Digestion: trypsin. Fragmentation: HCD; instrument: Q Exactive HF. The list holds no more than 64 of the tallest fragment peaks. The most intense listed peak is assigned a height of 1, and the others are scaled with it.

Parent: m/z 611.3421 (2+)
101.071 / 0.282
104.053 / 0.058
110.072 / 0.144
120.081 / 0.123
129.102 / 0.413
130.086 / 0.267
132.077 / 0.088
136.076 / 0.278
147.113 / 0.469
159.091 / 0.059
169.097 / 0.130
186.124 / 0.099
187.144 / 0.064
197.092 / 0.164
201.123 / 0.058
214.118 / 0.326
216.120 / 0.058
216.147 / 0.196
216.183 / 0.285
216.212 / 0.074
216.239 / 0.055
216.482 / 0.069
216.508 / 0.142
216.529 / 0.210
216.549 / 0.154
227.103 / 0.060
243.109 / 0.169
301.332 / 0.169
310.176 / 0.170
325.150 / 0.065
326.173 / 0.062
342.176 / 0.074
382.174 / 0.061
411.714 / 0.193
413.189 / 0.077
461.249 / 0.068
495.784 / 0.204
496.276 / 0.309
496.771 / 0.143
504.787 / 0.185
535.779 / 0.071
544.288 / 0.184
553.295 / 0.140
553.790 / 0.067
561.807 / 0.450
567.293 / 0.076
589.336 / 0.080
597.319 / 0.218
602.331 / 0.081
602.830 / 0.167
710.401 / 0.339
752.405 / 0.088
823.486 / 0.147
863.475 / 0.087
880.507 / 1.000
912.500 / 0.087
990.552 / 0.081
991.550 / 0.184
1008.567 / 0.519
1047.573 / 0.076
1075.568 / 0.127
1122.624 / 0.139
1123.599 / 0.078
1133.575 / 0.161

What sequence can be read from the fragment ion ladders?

The neutral mass is 1220.670 Da for the 2+ precursor at m/z 611.3421.

Reading the y ions from the C-terminus, with water plus a proton (19.018) as the start:
y1 147.113: +128.095 = K
y2 310.176: +163.063 = Y
y4 597.319: +287.143 = a gap consistent with M + R, or T + W
y5 710.401: +113.082 = L/I
y6 823.486: +113.085 = L/I
y7 880.507: +57.021 = G
y8 1008.567: +128.060 = Q
From: last y ion; to: whole peptide (MH+); difference: 213.11 = a gap consistent with G + R, or N + V

b-ion series, N-terminus onward, starting at 1.007 (a proton):
b2 214.118: +213.111 = a gap consistent with G + R, or N + V
b3 342.176: +128.058 = Q
b? 912.500: +570.324 = a gap, left open
b? 1075.568: +163.068 = Y
What is left from the last b ion to MH+ less water: 128.10 = K

Putting the steps together: {213.111}QGLL{287.143}YK. This is not a full sequence. L stands for leucine or isoleucine, which have the same mass.

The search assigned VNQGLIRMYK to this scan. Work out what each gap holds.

VN weighs 213.111, for the gap of 213.111.
RM weighs 287.142, for the gap of 287.143.
Peptide mass: 1220.670 Da (calculated).

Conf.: almost certain, 99%
Ions assigned:
- imm. Q, 101.07
- imm. M, 104.05
- y1-H2O, 129.10
- y1-NH3, 130.09
- imm. Y, 136.08
- y1, 147.11
- a2, 186.12
- b2-NH3, 197.09
- b2, 214.12
- internal-NQ, 243.11
- y2, 310.18
- b3-NH3, 325.15
- b3, 342.18
- b4-NH3, 382.17
- y8-NH3^2, 496.28
- y8^2, 504.79
- y9-NH3^2, 553.30
- y9^2, 561.81
- y4, 597.32
- precursor-H2O^2, 602.33
- precursor-NH3^2, 602.83
- y5, 710.40
- y6, 823.49
- y7-NH3, 863.48
- y7, 880.51
- b8, 912.50
- y8, 1008.57
- a9, 1047.57
- b9, 1075.57